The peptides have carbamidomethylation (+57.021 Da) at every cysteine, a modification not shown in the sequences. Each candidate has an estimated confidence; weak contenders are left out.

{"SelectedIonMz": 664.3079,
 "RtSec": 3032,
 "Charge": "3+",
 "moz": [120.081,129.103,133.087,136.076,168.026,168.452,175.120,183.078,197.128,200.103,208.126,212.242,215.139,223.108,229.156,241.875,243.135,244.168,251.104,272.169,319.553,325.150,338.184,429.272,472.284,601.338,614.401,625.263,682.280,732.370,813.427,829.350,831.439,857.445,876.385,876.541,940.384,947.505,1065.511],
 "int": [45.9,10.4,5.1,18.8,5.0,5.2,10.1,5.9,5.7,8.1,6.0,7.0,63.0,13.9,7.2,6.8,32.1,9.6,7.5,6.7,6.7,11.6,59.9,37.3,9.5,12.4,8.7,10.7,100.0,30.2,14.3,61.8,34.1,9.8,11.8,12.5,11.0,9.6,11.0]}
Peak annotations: 120.081 F immonium, 136.076 Y immonium, 175.120 y1, 183.078 b2-NH3, 200.103 b2, 325.150 b4-NH3, 338.184 y2, 625.263 y5, 682.280 y6, 732.370 b8, 813.427 b9-H2O, 829.350 y7, 831.439 b9, 940.384 y8-NH3
Match: QAAAYGLGVMAQFGGDDYR picked at isotope +1 [medium]; alternatively QAAAYGLGVMAQ[Deamidated]FGGDDYR [very low]
Either deamidation, or the instrument picked a heavier isotope.
Source protein: Ran-binding protein 6 (RANBP6, O60518); Position in protein: 931-949; Observed mass: 1989.902 Da (M+1 peak)

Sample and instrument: The material is from Homo sapiens. Digestion: trypsin. Ions fragmented via HCD.